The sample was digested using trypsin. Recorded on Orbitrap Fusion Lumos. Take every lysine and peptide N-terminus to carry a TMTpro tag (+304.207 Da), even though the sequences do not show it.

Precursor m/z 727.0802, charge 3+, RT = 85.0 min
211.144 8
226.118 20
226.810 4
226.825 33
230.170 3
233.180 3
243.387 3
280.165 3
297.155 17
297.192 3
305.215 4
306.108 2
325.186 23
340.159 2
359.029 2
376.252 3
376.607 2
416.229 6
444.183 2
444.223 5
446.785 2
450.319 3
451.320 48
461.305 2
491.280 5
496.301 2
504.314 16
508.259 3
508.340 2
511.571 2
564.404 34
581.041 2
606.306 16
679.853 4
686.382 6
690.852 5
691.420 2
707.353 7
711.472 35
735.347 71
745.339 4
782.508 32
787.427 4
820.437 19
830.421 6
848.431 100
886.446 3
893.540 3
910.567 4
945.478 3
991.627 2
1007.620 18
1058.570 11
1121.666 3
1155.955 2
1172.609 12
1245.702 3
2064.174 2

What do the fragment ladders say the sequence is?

Precursor m/z 727.0802, charge 3+, neutral mass 2178.219 Da.

The y ions, taken from the C-terminus, build up from water plus a proton (19.018):
y1 451.320: +432.302 = K(+304.21)
y2 564.404: +113.084 = L/I
y3 711.472: +147.068 = F
y4 782.508: +71.036 = A
y5 910.567: +128.059 = Q
y6 1007.620: +97.053 = P
y7 1121.666: +114.046 = N
Remaining mass between the last y ion and MH+: 1057.56 = unidentified residues

For the b series, read from the N-terminus and start from a proton (1.007):
b1 376.252: +375.245 = A with the terminal +304.21
b2 491.280: +115.028 = D
b3 606.306: +115.026 = D
b4 735.347: +129.041 = E
b5 848.431: +113.084 = L/I
b6 945.478: +97.047 = P
b7 1058.570: +113.092 = L/I
b8 1172.609: +114.039 = N

With a calculated mass of 2178.218 Da, ADDEIPLNPQAFIK is the matched peptide. The steps do not tell L from I, so the letters chosen there are not shown by the ladders.

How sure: confident
Peak annotations: y1+ = 451.32, y2+ = 564.40, y3+ = 711.47, y4+ = 782.51, y5+ = 910.57, y6+ = 1007.62, y6++ = 504.31, y7+ = 1121.67, b1+ = 376.25, b2+ = 491.28, b3+ = 606.31, b4+ = 735.35, b5+ = 848.43, b6+ = 945.48, b7+ = 1058.57, b8+ = 1172.61, y5-NH3+ = 893.54, b5-H2O+ = 830.42, a4+ = 707.35, a5+ = 820.44, internal IP = 211.14, internal PQ = 226.12, internal PQA = 297.16, internal PLN = 325.19, internal NPQ = 340.16, internal PQAF = 444.22, cleaved tag = 305.22